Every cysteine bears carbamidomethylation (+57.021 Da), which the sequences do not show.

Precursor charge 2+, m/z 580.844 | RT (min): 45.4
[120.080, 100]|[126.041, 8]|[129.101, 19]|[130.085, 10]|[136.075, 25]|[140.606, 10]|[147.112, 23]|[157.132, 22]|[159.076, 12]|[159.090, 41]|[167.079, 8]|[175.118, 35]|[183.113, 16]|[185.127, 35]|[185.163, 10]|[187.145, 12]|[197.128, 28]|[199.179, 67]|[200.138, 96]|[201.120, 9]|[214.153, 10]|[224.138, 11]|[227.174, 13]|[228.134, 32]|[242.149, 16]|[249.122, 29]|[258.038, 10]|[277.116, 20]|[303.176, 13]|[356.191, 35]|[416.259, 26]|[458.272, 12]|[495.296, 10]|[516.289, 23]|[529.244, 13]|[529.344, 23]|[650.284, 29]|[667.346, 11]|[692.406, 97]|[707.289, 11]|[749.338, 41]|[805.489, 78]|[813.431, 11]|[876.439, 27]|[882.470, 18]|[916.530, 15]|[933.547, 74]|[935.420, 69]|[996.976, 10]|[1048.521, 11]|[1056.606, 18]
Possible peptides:
* NLQLYIIQR | 99%
Explained intensity: 39%
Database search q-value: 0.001
Protein match: LIn-8 Domain containing (lido-12, O17152)
Species: Caenorhabditis elegans
Observed mass: 1159.673 Da
Order not shown by the fragments: N1-L2
Matched peaks: 136.075 [Y immonium]; 175.118 [y1]; 200.138 [a2]; 228.134 [b2]; 303.176 [y2]; 356.191 [b3]; 416.259 [y3]; 529.344 [y4]; 692.406 [y5]; 805.489 [y6]; 916.530 [y7-NH3]; 933.547 [y7]

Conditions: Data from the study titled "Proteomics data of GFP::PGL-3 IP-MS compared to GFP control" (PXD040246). The sample originates from Caenorhabditis elegans. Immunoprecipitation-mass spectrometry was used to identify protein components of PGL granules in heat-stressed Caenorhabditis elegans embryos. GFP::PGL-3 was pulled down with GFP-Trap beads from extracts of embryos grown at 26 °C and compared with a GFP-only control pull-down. Sample conditions: material: embryos; treatment: heat stress (26 °C); extract: GFP-Trap immunoprecipitation. Peptides were produced with trypsin as the protease. How were the spectra acquired? On Orbitrap Exploris 480, using HCD.